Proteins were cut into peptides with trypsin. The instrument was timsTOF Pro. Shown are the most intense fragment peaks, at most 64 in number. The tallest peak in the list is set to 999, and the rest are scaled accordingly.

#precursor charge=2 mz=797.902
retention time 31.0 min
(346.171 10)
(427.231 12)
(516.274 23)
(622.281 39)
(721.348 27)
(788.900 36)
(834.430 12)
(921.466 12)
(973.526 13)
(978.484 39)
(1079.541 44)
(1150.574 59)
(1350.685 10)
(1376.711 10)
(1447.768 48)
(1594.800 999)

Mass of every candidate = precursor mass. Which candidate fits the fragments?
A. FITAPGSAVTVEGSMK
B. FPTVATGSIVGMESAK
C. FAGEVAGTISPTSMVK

Pick B, FPTVATGSIVGMESAK. b and y ions matched to peaks: 2 for A, 11 for B and 2 for C.

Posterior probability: 0.99
What each peak is: 622.28: y(6), 721.35: y(7) +V, 834.43: y(8) +I, 921.47: y(9) +S, 978.48: y(10) +G, 1079.54: y(11) +T, 1150.57: y(12) +A, 1350.69: y(14) +TV, 346.17: b(3) +FPT, 516.27: b(5) +VA, 973.53: b(10), 427.23: b(4)-H2O, 788.90: prec-H2O++, 1594.80: prec